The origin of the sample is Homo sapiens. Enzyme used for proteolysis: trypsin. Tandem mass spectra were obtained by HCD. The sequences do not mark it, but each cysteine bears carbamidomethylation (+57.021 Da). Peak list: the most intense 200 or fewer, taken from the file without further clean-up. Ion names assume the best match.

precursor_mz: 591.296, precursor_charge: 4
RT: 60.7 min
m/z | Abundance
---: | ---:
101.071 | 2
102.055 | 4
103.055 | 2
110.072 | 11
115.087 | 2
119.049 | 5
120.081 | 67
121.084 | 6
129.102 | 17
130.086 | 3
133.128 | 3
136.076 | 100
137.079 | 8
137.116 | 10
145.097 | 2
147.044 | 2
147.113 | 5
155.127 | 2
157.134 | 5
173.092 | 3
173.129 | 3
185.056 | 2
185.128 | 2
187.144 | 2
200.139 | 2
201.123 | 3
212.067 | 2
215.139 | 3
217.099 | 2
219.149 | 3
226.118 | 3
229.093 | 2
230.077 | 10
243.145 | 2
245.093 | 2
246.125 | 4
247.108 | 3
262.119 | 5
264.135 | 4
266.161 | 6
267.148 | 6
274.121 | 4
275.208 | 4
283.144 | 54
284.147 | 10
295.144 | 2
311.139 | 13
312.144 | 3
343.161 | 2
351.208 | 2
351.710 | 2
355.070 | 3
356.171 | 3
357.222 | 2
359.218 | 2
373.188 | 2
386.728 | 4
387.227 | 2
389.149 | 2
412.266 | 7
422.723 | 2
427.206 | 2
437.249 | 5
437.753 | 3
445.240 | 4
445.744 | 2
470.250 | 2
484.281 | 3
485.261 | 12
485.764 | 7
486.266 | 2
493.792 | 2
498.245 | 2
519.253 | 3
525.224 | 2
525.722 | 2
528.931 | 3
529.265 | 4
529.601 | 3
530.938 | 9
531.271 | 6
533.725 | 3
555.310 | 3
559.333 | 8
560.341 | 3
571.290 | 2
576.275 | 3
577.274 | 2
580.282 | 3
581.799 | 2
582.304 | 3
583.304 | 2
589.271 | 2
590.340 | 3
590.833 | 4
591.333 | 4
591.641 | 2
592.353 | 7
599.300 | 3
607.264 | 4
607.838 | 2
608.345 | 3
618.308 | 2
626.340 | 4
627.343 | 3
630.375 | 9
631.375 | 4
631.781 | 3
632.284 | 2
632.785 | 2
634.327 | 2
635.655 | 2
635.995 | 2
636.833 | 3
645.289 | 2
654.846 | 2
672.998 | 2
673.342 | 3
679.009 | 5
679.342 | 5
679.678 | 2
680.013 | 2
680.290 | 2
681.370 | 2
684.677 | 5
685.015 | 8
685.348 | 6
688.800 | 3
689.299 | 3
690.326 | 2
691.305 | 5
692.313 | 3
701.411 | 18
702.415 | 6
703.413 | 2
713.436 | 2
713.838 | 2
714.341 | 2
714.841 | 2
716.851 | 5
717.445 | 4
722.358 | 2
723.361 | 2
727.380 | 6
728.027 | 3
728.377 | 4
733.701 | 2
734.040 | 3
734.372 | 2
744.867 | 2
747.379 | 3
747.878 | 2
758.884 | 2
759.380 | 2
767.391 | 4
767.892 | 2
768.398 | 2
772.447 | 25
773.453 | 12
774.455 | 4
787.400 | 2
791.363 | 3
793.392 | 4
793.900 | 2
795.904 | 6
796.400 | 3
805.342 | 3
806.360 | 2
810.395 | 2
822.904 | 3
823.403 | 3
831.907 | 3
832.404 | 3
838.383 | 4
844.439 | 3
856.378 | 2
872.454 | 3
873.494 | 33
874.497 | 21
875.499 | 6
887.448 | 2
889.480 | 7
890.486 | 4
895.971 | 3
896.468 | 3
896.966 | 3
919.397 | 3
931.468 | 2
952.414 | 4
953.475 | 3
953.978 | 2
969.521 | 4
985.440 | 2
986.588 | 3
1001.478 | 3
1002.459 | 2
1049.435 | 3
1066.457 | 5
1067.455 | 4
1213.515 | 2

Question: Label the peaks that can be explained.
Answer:
y1 +K 147.113
y2 +K 275.208
y3 +H 412.266
y4 +F 559.333
y5 +A 630.375
y6 +A 701.411
y6++ 351.208
y7 +A 772.447
y7++ 386.728
y8 +T 873.494
y8++ 437.249
y9 +L 986.588
y9++ 493.792
y11++ +NN 607.838
y12++ +F 681.370
y14++ +GD 767.391
y15++ +E 831.907
y16++ +K 895.971
y17+++ +N 635.655
y18+++ +F 684.677
y19+++ +F 733.701
b2 +YF 311.139
b10++ 631.781
b11++ +N 688.800
y1-H2O 129.102
y1-NH3 130.086
y14-NH3++ 758.884
y15-H2O++ 822.904
y16-NH3++ 887.448
b11-NH3++ 680.290
a2 283.144
int. TA-CO 145.097
int. TA 173.092
int. LT-CO 187.144
int. LT 215.139
int. NN 229.093
int. NK 243.145
int. FN 262.119
int. HK 266.161
int. FF-CO 267.148
int. FF 295.144
int. AFH 356.171
int. AAFH 427.206
int. FNKE 519.253
Imm-E 102.055
Imm-H 110.072
Imm-F 120.081
Imm-Y 136.076
Imm-F isotope 121.084
Imm-Y isotope 137.079
a2 isotope 284.147
b2 isotope 312.144
y7++ isotope 387.227
y8++ isotope 437.753
y4 isotope 560.341
y5 isotope 631.375
b10++ isotope 632.284
b10++ 2nd isotope 632.785
y17+++ isotope 635.995
y18+++ isotope 685.015
y18+++ 2nd isotope 685.348
b11++ isotope 689.299
y6 isotope 702.415
y6 2nd isotope 703.413
y19+++ isotope 734.040
y19+++ 2nd isotope 734.372
y14-NH3++ isotope 759.380
y14++ isotope 767.892
y14++ 2nd isotope 768.398
y7 isotope 773.453
y7 2nd isotope 774.455
y15-H2O++ isotope 823.403
y15++ isotope 832.404
y8 isotope 874.497
y8 2nd isotope 875.499
y16++ isotope 896.468
y16++ 2nd isotope 896.966

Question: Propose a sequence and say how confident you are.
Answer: YFFNKEGDFNNLTAAAFHKK
P(correct): 99%

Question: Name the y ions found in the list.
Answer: y1, y2, y3, y4, y5, y6, y7, y8, y9, y11, y12, y14, y15, y16, y17, y18 and y19.